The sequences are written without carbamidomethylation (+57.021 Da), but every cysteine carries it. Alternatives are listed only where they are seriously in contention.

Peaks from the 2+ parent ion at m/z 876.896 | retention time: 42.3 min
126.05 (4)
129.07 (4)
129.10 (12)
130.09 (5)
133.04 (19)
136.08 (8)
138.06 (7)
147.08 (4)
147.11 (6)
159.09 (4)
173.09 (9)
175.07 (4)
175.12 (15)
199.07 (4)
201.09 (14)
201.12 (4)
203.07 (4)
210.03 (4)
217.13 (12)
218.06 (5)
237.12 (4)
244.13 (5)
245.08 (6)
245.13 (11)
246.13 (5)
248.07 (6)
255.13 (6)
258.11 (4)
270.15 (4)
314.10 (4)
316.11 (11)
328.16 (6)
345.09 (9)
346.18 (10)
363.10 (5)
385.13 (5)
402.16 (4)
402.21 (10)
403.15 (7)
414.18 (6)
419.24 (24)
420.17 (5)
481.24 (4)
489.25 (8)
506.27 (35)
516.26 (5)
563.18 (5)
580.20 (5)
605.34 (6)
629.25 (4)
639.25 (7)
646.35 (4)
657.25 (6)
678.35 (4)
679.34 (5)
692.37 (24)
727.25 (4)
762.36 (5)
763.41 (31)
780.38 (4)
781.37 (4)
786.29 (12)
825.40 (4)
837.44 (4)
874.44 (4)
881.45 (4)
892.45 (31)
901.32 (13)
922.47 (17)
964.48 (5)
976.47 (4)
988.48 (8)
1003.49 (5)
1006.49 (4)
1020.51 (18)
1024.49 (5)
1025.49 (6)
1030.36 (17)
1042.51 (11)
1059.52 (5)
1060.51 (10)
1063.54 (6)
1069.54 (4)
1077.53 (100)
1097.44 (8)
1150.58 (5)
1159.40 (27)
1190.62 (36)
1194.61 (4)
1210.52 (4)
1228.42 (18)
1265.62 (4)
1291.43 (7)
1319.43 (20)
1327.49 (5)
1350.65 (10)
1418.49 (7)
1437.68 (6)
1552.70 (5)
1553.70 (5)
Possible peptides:
1. AEDSCLGQEASVSPFR, probability 99%
Modifications: only the fixed ones | Formula: C72H113N21O28S | Theoretical neutral mass: 1751.7785 Da | Explained intensity: 55% | Bond coverage: 13 of 15 | Order not shown by the fragments: A1-E2, P14-F15
Marked peaks: 1077.53 -> y10 | 1190.62 -> y11 | 506.27 -> y4 | 892.45 -> y8 | 763.41 -> y7 | 692.37 -> y6 | 419.24 -> y3 | 133.04 -> C(cam) immonium | 1020.51 -> y9 | 175.12 -> y1 | 201.09 -> b2 | 217.13 -> internal PF-CO | 245.13 -> internal PF | 316.11 -> b3 | 1350.65 -> y12 | 1060.51 -> y10-NH3 | 402.21 -> y3-NH3 | 173.09 -> a2 | 345.09 -> internal DSC-H2O | 489.25 -> y4-NH3 | 403.15 -> b4 | 248.07 -> internal SC | 605.34 -> y5 | 1437.68 -> y13 | 245.08 -> internal ED | 1553.70 -> y14 isotope | 1059.52 -> y10-H2O | 363.10 -> internal DSC | 1552.70 -> y14 | 563.18 -> b5 | 1003.49 -> y9-NH3 | 385.13 -> b4-H2O | 874.44 -> y8-H2O | 203.07 -> internal DS | 175.07 -> internal DS-CO | 258.11 -> internal QE

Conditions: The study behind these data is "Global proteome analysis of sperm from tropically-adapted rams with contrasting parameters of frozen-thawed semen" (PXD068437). The specimen is from Ovis aries. Sample details: strain: hair sheep. Proteolytic enzyme: trypsin. Instrument used: Q Exactive Plus.